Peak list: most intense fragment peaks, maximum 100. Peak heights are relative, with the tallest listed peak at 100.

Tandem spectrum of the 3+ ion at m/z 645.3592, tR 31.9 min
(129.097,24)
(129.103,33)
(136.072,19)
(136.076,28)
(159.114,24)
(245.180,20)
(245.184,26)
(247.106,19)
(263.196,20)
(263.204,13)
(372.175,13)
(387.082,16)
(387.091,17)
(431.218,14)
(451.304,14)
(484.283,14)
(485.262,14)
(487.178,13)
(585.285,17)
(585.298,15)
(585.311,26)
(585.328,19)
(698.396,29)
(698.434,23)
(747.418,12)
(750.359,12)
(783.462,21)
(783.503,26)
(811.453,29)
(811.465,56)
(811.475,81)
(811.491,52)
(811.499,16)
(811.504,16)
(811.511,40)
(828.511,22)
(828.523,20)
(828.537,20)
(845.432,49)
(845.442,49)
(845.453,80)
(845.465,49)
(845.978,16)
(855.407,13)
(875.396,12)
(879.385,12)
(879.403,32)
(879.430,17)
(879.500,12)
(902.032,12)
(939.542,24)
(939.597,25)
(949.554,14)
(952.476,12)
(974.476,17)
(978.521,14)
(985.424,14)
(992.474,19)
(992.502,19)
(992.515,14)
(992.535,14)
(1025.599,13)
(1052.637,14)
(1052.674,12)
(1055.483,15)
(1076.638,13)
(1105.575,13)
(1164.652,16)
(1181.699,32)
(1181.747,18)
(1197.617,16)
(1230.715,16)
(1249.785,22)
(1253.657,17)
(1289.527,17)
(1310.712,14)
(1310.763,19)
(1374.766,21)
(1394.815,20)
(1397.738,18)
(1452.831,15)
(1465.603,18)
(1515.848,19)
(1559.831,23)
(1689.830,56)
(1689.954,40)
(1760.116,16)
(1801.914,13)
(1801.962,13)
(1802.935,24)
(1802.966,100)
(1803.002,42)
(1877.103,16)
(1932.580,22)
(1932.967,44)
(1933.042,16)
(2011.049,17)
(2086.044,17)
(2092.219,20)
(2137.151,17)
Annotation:
245.18	y2
585.31	b5
698.40	b6
811.48	b7
939.60	b8
1052.67	b9
1181.70	b10
1310.76	b11
1397.74	b12
1689.83	b14
845.44	b14++
1802.97	b15
1105.58	y9-H2O
1164.65	b10-NH3
159.11	a2
372.18	LEE internal
136.08	imm(Y)
Interpretation: SVQNRLLKLEESYELI
ID confidence: 99%
Also possible: none
Chemical formula: C86H144N22O28
Theoretical neutral mass: 1933.0520 Da
Precursor error: +1.9 ppm
Backbone bonds with an ion: 10 of 15
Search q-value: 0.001
From protein: Phospholipid-transporting ATPase IA (ATP8A1, Q9Y2Q0)
Species: Homo sapiens
Precursor neutral mass: 1933.056 Da

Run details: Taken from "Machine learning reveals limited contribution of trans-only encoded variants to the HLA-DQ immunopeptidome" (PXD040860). Origin (species): Homo sapiens. Conditions of this sample: run type: fraction series; strain: IHW09013; material: HLA-homozygous B lymphoblastoid cells; medium: RPMI with 15% fetal bovine serum and sodium pyruvate; extract: HLA-DQ-bound peptides (SPVL3 antibody affinity eluate); fraction: RP-HPLC fraction 26. No digest: the peptides were measured without adding a protease. Instrument of acquisition: TripleTOF 5600.